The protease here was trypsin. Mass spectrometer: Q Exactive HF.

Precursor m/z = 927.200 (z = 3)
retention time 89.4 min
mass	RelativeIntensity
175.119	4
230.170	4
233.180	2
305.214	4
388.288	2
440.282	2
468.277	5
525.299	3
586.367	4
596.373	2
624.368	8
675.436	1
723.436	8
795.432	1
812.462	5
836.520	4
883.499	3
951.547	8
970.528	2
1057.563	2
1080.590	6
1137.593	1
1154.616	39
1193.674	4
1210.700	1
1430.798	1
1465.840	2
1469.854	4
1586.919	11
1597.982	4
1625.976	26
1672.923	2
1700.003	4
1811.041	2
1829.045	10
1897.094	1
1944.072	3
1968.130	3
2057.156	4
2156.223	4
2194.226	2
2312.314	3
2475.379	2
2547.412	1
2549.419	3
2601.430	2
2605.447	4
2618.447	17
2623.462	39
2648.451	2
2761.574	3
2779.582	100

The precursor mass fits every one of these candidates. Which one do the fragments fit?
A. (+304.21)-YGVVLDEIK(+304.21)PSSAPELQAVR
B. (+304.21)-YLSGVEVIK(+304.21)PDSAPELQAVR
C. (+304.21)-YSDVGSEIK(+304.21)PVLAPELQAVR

A
Ion matches (b and y): 26 for A, 12 for B and 10 for C.

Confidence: 99%
Fragment annotation: y1 (175.12); tag ion (305.21); a1 (440.28); b1 (468.28); b2 (525.30); y5 (586.37); a3 (596.37); b3 (624.37); internal-EIK(+304.21) (675.44); b4 (723.44); y7-NH3 (795.43); y7 (812.46); b5 (836.52); y8 (883.50); b6 (951.55); y9 (970.53); y10 (1057.56); b7 (1080.59); y11-NH3 (1137.59); y11 (1154.62); b8 (1193.67); y12 (1586.92); a9 (1597.98); b9 (1625.98); y13 (1700.00); y14-H2O (1811.04); y14 (1829.05); b12 (1897.09); y15 (1944.07); b13 (1968.13); y16 (2057.16); y17 (2156.22); b15 (2194.23); y19 (2312.31); precursor (2779.58)